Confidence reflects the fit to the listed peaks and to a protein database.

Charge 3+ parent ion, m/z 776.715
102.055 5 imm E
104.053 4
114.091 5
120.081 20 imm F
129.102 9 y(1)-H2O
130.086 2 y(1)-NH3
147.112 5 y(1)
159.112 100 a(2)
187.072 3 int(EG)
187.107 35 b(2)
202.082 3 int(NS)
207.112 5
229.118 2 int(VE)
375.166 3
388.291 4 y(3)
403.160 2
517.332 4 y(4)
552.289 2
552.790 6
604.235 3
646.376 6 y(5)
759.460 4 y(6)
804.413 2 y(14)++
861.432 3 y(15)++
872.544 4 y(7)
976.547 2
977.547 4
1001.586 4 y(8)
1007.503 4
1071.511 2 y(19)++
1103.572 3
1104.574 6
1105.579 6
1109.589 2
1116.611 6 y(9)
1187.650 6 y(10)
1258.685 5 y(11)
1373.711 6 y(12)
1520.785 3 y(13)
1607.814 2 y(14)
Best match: SVEGSFNSFDAADELIEELKK [0.99]
Chemical formula: C102H158N24O38
Matched intensity: 81%
Observed mass: 2327.123 Da
Order taken from the database: S1-V2, E3-F6, L19-K20

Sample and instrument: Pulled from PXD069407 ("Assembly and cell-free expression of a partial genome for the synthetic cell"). Experimental condition: material: cell-free expression reaction (PURE system); time: 16 h at 37 °C; extract: tryptic digest. Digestion: trypsin. The spectra were recorded on Q Exactive.